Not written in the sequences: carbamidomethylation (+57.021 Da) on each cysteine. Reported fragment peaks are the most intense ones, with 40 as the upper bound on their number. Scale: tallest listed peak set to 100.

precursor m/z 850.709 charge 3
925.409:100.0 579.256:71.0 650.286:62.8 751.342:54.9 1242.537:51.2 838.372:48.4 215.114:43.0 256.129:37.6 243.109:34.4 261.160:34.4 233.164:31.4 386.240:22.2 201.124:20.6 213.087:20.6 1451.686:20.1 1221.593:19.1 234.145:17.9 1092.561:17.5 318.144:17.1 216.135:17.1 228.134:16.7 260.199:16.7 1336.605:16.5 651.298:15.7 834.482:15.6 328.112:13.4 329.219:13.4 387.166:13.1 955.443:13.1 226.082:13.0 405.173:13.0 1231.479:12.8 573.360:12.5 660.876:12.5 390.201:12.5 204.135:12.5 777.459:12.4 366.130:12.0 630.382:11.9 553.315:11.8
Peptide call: LFETTGFFSYDPGYSSTAGCQSK 0.90
Modified residues: only the fixed ones; Molecular formula: C114H160N26O39S; Bond coverage: 9 of 22; From protein: Citrate synthase (gltA, P56062); Protein positions: 33-55; Species: Helicobacter pylori
Fragment assignments: int. DP 213.09, y2-18 216.14, a2 233.16, y2 234.15, b2 261.16, int. PGY 318.14, int. SYD 366.13, b3 390.20, y5 579.26, y6 650.29, y7 751.34, y8 838.37, y9 925.41, y12 1242.54

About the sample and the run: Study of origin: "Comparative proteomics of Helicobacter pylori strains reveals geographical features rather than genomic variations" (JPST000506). Sample conditions: organism: Helicobacter pylori. Cleavage enzyme: trypsin.